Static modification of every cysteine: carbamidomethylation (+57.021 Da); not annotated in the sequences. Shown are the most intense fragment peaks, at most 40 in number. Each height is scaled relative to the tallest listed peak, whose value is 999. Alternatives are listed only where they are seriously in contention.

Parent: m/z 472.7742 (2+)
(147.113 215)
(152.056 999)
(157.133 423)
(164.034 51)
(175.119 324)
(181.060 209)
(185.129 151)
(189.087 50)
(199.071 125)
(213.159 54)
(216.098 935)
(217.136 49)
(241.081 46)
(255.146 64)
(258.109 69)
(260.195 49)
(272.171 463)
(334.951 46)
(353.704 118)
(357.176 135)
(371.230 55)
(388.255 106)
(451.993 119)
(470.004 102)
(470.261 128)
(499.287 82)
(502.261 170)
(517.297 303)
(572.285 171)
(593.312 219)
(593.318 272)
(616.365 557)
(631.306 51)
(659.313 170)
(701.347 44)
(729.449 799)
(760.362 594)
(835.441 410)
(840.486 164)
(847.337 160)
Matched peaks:
147.113,y1
199.071,b2-17
216.098,b2
260.195,y2
357.176,int. VEQ
371.230,y3-17
388.255,y3
470.261,int. QIVE
499.287,y4-18
517.297,y4
616.365,y5
729.449,y6
840.486,y7-17
Assignment: SQIVEQLK [almost certain, 99%]
Formula: C41H73N11O14 | Precursor mass error: +0.0 ppm | Explained intensity: 39% | Bonds covered: 6 of 7 | Organism: Caenorhabditis elegans | Observed mass: 943.534 Da

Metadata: The sample comes from Caenorhabditis elegans. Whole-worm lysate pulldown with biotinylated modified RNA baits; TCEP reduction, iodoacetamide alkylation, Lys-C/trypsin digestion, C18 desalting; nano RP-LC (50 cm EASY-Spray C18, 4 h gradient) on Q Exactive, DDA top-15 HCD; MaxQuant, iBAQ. Sample details: material: whole worm lysate, RNA bait pulldown; time: gravid adult; medium: NGM plates with E. coli HB101. Protease used: trypsin. The instrument in this experiment was Q Exactive. Fragment peaks have been charge-reduced to 1+ wherever their charge could be determined.